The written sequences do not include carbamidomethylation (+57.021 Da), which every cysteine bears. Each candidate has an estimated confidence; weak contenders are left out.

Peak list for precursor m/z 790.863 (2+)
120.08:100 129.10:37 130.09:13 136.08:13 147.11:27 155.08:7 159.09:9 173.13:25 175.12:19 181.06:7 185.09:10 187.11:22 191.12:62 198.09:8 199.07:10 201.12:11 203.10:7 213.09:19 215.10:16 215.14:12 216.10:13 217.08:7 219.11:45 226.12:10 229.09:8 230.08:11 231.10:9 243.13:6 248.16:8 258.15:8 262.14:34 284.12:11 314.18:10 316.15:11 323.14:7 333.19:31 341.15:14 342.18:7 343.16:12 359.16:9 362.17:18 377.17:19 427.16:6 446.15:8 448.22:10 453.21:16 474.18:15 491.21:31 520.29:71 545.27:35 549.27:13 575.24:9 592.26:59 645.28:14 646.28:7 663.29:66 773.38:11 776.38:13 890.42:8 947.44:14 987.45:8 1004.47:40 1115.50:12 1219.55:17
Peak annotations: {"120.08": "imm. F", "129.10": "y1-18", "130.09": "y1-17", "147.11": "y1", "187.11": "int(AE[+14.0157]-28)", "191.12": "a2", "198.09": "int(SQ-18)", "203.10": "int(E[+14.0157]S-28)", "213.09": "int(E[+14.0157]S-18)", "215.10": "int(AE[+14.0157])", "216.10": "int(SQ)", "219.11": "b2", "229.09": "int(GGN)", "230.08": "int(ND)", "231.10": "int(E[+14.0157]S)", "262.14": "y2", "342.18": "int(GGNI)", "359.16": "y3-18", "362.17": "b3", "377.17": "y3", "446.15": "int(TNDD)", "474.18": "y4-17", "491.21": "y4", "575.24": "y5-17", "592.26": "y5", "645.28": "y6-18", "663.29": "y6", "776.38": "y7", "890.42": "y8", "947.44": "y9", "987.45": "y10-17", "1004.47": "y10", "1115.50": "y11-17", "1219.55": "y12"}
Ranked matches:
1. FAE[+14.0157]SQGGNIATNDDK, 90%
Modified residues: methylation on E3
Calculated monoisotopic mass: 1579.7114 Da
Matched intensity: 65%
Bonds covered: 12 of 14
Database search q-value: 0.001
Source protein: peptidylprolyl isomerase (TDE_1658, Q73M52)
Protein positions: 49-63
Stretches of unproven order: F1-A2, S4-Q5

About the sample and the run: The sample material stems from Treponema denticola ATCC 35405. Conditions of this sample: strain: ATCC 35405. Protease used: trypsin. For these measurements the instrument was Q Exactive and fragmentation was done by HCD.